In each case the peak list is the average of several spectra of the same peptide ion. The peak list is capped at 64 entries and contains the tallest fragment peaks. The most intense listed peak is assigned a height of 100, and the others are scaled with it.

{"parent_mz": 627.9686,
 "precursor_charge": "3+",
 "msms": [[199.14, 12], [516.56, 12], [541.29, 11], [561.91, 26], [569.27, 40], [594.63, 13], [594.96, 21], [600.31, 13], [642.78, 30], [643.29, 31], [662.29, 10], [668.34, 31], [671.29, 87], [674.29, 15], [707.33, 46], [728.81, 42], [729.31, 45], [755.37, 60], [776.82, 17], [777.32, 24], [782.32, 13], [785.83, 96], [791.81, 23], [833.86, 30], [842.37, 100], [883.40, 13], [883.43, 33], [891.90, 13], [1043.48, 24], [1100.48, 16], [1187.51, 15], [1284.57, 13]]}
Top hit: VVINDGPSGC[+57.0215]QSVYHIH
Reliability: 0.99
Chemical formula: C81H124N24O26S
Intensity explained: 82%
Backbone bonds with an ion: 12 of 16
Annotation:
199.14	b2
541.29	b5
561.91	y15^3
569.27	y4
642.78	y11^2
643.29	y11^2+i
662.29	y12-H2O^2
668.34	y5
671.29	y12^2
728.81	y13^2
729.31	y13^2+i
755.37	y6
776.82	y14-H2O^2
777.32	y14-NH3^2
785.83	y14^2
833.86	y15-NH3^2
842.37	y15^2
883.40	y16-NH3^2
883.43	y7
891.90	y16^2
1100.48	y9
1187.51	y10
1284.57	y11

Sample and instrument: Organism: Zea mays. Fragmentation method: CID.